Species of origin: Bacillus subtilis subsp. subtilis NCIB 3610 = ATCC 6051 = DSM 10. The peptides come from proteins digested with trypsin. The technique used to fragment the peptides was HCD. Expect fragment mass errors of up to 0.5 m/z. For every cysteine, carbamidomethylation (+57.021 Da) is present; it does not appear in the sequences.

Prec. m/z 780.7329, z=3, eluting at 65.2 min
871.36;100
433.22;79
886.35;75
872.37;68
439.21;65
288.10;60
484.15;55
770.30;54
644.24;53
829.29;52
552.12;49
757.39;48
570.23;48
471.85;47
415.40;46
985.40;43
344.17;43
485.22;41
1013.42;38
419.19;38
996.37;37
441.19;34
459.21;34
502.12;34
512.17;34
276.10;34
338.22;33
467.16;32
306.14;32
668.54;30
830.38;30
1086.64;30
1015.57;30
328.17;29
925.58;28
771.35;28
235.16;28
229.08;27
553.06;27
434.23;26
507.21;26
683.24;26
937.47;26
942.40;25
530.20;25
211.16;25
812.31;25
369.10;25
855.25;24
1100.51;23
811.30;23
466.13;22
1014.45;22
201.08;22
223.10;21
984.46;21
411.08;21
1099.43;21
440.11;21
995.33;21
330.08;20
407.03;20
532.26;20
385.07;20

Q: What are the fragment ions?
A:
mz,ion
223.10,y2
433.22,y4
570.23,y5
770.30,y7
871.36,y8
984.46,y9
1099.43,y10
502.12,b6
942.40,b10
1013.42,b11
507.21,b11 2+
886.35,b18 2+
484.15,b6-H2O
811.30,b9-H2O
812.31,b9-NH3
683.24,y6 or b8-NH3
829.29,b9 or b17 2+
434.23,y4 M+1
771.35,y7 M+1
872.37,y8 M+1
1014.45,b11 M+1

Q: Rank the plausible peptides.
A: TTGNGAPTELAIDDITSLHPLGF - secure, 99%

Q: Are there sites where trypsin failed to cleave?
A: It has none.